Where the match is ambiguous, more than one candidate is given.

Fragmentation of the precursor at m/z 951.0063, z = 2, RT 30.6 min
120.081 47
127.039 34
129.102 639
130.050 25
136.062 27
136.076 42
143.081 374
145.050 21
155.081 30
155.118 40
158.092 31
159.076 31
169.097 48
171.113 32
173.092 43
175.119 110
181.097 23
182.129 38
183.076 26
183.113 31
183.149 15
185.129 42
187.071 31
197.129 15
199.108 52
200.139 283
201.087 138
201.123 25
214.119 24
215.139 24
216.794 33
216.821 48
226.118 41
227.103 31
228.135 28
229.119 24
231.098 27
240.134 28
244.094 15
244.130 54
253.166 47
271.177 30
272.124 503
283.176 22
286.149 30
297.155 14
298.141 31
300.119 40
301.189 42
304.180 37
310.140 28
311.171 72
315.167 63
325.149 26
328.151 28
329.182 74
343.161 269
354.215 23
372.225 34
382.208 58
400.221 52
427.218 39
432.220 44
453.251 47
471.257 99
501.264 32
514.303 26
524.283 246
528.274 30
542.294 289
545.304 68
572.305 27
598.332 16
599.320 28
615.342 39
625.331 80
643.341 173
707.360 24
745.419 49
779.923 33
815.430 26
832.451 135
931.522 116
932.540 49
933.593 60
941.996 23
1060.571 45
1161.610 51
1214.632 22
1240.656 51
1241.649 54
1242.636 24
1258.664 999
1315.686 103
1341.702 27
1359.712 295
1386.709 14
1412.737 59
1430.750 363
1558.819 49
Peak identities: 175.119: y1+ | 432.220: y3+ | 545.304: y4+ | 745.419: y6+ | 832.451: y7+ | 931.522: y8+ | 1060.571: y9+ | 1161.610: y10+ | 1258.664: y11+ | 1359.712: y12+ | 1430.750: y13+ | 779.923: y14++ | 143.081: b2+ | 272.124: b3+ | 343.161: b4+ | 471.257: b5+ | 542.294: b6+ | 643.341: b7+ | 158.092: y1-NH3+ | 286.149: y2-NH3+ | 528.274: y4-NH3+ | 572.305: y10-H2O++ | 1240.656: y11-H2O+ | 1241.649: y11-NH3+ | 1341.702: y12-H2O+ | 1412.737: y13-H2O+ | 707.360: y13-NH3++ | 325.149: b4-H2O+ | 453.251: b5-H2O+ | 524.283: b6-H2O+ | 625.331: b7-H2O+ | 244.130: a3+ | 315.167: a4+ | 615.342: a7+ | 941.996: p-H2O++ | 155.081: internal-AT-H2O | 171.113: internal-TP-CO | 173.092: internal-AT | 181.097: internal-TP-H2O | 183.076: internal-AE-H2O | 183.113: internal-SI-H2O | 199.108: internal-TP | 200.139: internal-AK | 201.087: internal-AE | 201.123: internal-SI | 229.119: internal-EV | 231.098: internal-TE | 271.177: internal-AKA | 283.176: internal-KAT-H2O | 301.189: internal-KAT | 310.140: internal-PTE-H2O | 311.171: internal-EAK-H2O | 328.151: internal-PTE | 329.182: internal-EAK | 372.225: internal-AKAT | 400.221: internal-AEAK | 427.218: internal-PTEV
Proposed sequence: AAEAKATPTEVSSILEQR (confidence 99%)
Chemical formula: C80H137N23O30; Error: +4.1 ppm; Share of listed intensity explained: 75%; Protein: ATP synthase subunit alpha (AA0117_g3274, A0A177D9W8)

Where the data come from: Recorded for this sample: organism: Alternaria alternata; material: resting conidia. Digestion enzyme: trypsin. Acquisition was done on Q Exactive.